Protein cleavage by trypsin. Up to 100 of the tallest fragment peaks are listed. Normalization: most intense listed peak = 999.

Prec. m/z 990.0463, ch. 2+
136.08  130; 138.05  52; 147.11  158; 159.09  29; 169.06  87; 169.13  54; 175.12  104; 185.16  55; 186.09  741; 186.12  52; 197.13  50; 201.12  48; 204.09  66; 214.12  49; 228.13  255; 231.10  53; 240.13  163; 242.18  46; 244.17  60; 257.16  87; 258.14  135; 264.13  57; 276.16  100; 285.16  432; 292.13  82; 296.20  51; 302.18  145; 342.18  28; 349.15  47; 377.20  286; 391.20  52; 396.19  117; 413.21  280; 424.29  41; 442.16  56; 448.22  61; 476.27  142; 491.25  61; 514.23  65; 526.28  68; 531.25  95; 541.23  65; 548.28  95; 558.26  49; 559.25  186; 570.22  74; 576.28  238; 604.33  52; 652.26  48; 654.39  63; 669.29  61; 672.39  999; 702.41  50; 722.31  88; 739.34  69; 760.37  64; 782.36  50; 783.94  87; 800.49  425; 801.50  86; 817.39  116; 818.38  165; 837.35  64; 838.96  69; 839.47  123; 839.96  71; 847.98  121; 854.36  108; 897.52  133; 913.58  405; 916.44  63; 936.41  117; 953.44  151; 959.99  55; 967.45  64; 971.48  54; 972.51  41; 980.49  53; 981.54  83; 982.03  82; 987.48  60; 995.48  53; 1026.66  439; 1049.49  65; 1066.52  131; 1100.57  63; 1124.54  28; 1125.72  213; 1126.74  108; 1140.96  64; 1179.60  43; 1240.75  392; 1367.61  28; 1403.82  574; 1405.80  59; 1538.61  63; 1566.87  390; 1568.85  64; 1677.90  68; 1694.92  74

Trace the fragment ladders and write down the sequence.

Neutral precursor mass: 1978.078 Da, from m/z 990.0463 at charge 2+.

From the C-terminus, the y series, with water plus one proton (19.018) as its origin:
y1 147.11: +128.09 = K
y2 276.16: +129.05 = E
y3 377.20: +101.04 = T
y4 476.27: +99.07 = V
y6 672.39: +196.12 = possibly P + V
y7 800.49: +128.10 = K
y8 913.58: +113.09 = L/I
y9 1026.66: +113.08 = L/I
y10 1125.72: +99.06 = V
y11 1240.75: +115.03 = D
y12 1403.82: +163.07 = Y
y13 1566.87: +163.05 = Y
y14 1694.92: +128.05 = Q
The last y ion falls 284.17 short of MH+, which corresponds to possibly Q + R

b series | from N-terminus | start H+ (1.007):
b2 186.09: +185.08 = possibly A + N, or G + Q
b3 285.16: +99.07 = V
b4 413.21: +128.05 = Q
b5 576.28: +163.07 = Y
b6 739.34: +163.06 = Y
b7 854.36: +115.02 = D
b8 953.44: +99.08 = V
b9 1066.52: +113.08 = L/I
b10 1179.60: +113.08 = L/I

What the steps support is [185.08]VQYYDVLLK[196.12]VTEK; they leave the rest open. Mass does not tell L from I, so L stands for either.

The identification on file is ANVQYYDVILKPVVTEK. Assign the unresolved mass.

185.08 Da is AN, whose residues add up to 185.080.
196.12 Da is PV, whose residues add up to 196.121.
The whole peptide comes to 1978.078 Da, against 1978.078 measured.

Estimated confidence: 99%
Annotated peaks:
147.11	y1 +K
276.16	y2 +E
377.20	y3 +T
476.27	y4 +V
672.39	y6 +PV
800.49	y7 +K
913.58	y8 +L
1026.66	y9 +I
1125.72	y10 +V
1240.75	y11 +D
1403.82	y12 +Y
702.41	y12²⁺
1566.87	y13 +Y
783.94	y13²⁺
1694.92	y14 +Q
847.98	y14²⁺
897.52	y15²⁺ +V
186.09	b2 +AN
285.16	b3 +V
413.21	b4 +Q
576.28	b5 +Y
739.34	b6 +Y
854.36	b7 +D
953.44	b8 +V
1066.52	b9 +I
1179.60	b10 +L
258.14	y2-H2O
654.39	y6-H2O
1677.90	y14-NH3
838.96	y14-H2O²⁺
839.47	y14-NH3²⁺
169.06	b2-NH3
396.19	b4-NH3
558.26	b5-H2O
559.25	b5-NH3
722.31	b6-NH3
837.35	b7-NH3
936.41	b8-NH3
1049.49	b9-NH3
257.16	a3
548.28	a5
981.54	p-NH3²⁺
169.13	int PV-CO
186.12	int NV-CO
197.13	int PV
201.12	int VT
214.12	int NV
228.13	int VQ
231.10	int TE
242.18	int LK
264.13	int QY-CO
292.13	int QY
296.20	int PVV
342.18	int NVQ
391.20	int VQY
424.29	int KPVV
442.16	int YYD
491.25	int YDVI
526.28	int PVVTE
541.23	int YYDV
570.22	int QYYD
136.08	immonium Y